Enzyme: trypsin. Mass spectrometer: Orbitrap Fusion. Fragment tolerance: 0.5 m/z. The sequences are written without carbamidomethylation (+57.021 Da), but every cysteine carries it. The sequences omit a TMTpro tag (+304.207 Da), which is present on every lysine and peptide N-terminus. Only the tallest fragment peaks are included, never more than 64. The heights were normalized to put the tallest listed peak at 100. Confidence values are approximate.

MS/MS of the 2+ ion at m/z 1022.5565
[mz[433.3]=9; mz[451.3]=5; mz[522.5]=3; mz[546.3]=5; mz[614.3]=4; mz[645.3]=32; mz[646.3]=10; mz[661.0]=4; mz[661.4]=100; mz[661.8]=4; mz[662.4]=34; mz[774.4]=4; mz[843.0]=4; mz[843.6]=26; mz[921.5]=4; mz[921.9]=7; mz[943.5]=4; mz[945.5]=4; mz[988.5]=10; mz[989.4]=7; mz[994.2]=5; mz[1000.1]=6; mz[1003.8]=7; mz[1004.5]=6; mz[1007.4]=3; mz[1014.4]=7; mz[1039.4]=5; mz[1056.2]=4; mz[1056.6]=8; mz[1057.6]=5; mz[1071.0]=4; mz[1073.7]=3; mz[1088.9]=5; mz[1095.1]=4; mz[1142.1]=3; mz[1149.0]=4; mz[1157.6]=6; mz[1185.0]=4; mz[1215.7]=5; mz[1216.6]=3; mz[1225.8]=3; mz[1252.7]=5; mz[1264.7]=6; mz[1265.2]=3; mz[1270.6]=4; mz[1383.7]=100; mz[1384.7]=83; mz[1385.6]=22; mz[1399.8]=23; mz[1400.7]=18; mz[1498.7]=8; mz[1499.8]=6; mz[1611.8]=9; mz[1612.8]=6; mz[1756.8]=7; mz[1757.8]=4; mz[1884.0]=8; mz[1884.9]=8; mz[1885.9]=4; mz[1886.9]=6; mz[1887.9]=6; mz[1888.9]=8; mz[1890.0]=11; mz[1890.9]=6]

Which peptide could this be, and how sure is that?
QLDPANITLEPMEIR
Confidence: firm, 99%

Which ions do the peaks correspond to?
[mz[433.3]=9 b1; mz[451.3]=5 unassigned; mz[522.5]=3 unassigned; mz[546.3]=5 b2; mz[614.3]=4 unassigned; mz[645.3]=32 y5; mz[646.3]=10 y5 M+1; mz[661.0]=4 unassigned; mz[661.4]=100 b3; mz[661.8]=4 unassigned; mz[662.4]=34 unassigned; mz[774.4]=4 y6; mz[843.0]=4 unassigned; mz[843.6]=26 unassigned; mz[921.5]=4 unassigned; mz[921.9]=7 unassigned; mz[943.5]=4 b6; mz[945.5]=4 unassigned; mz[988.5]=10 y8; mz[989.4]=7 y8 M+1; mz[994.2]=5 unassigned; mz[1000.1]=6 unassigned; mz[1003.8]=7 unassigned; mz[1004.5]=6 unassigned; mz[1007.4]=3 unassigned; mz[1014.4]=7 unassigned; mz[1039.4]=5 unassigned; mz[1056.2]=4 unassigned; mz[1056.6]=8 b7; mz[1057.6]=5 b7 M+1; mz[1071.0]=4 unassigned; mz[1073.7]=3 unassigned; mz[1088.9]=5 unassigned; mz[1095.1]=4 unassigned; mz[1142.1]=3 unassigned; mz[1149.0]=4 unassigned; mz[1157.6]=6 b8; mz[1185.0]=4 unassigned; mz[1215.7]=5 y10; mz[1216.6]=3 y10 M+1; mz[1225.8]=3 unassigned; mz[1252.7]=5 b9-18; mz[1264.7]=6 unassigned; mz[1265.2]=3 unassigned; mz[1270.6]=4 b9; mz[1383.7]=100 y12; mz[1384.7]=83 y12 M+1; mz[1385.6]=22 unassigned; mz[1399.8]=23 b10; mz[1400.7]=18 b10 M+1; mz[1498.7]=8 y13; mz[1499.8]=6 y13 M+1; mz[1611.8]=9 y14; mz[1612.8]=6 y14 M+1; mz[1756.8]=7 b13; mz[1757.8]=4 b13 M+1; mz[1884.0]=8 unassigned; mz[1884.9]=8 unassigned; mz[1885.9]=4 unassigned; mz[1886.9]=6 unassigned; mz[1887.9]=6 unassigned; mz[1888.9]=8 unassigned; mz[1890.0]=11 unassigned; mz[1890.9]=6 unassigned]

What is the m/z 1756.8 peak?
m/z 1756.8 = b13; the first 13 residues (QLDPANITLEPME), charge 1+.

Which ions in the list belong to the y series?
y5, y6, y8, y10, y12, y13 and y14.

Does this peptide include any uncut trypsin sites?
Zero.

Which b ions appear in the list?
b1, b2, b3, b6, b7, b8, b9, b10 and b13.